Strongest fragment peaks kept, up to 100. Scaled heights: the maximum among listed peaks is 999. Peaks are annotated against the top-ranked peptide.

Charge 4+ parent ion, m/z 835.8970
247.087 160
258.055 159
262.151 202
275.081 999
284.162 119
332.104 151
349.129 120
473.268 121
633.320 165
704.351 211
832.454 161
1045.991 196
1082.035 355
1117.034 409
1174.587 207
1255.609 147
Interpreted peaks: a2 at 247.09; b2-NH3 at 258.06; y2 at 262.15; b2 at 275.08; b3 at 332.10; y8^2+ at 473.27; y5 at 633.32; y6 at 704.35; y7 at 832.45; y19^2+ at 1045.99; y21^2+ at 1117.03
Putative peptide: NC[+57.0215]GQTSLAYLAAATHGYSAEAEELKAELESR (prob. 90%)
Elemental formula: C141H222N40O52S
Calculated monoisotopic mass: 3339.5677 Da
Mass error: -2.6 ppm
Backbone bonds with an ion: 9 of 30
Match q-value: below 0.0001
Protein match: Coatomer subunit alpha (copa-1, Q9N4H7)
Position in protein: 755-785
Observed mass: 3339.559 Da
Residues whose order the peaks leave open: N1-C2, Q4-L10, A13-E23, E27-E29, S30-R31

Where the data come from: The analysed material came from Caenorhabditis elegans. Recorded for this sample: material: whole animals, neuronal proteins labelled by TurboID; genotype: pan-neuronal pkc-1(A160E) gain of function; pan-neuronal TurboID; time: young adult; extract: streptavidin-enriched proteins, total peptides. The sample was digested using trypsin. The measurements used Q Exactive HF as the mass spectrometer and HCD for fragmentation.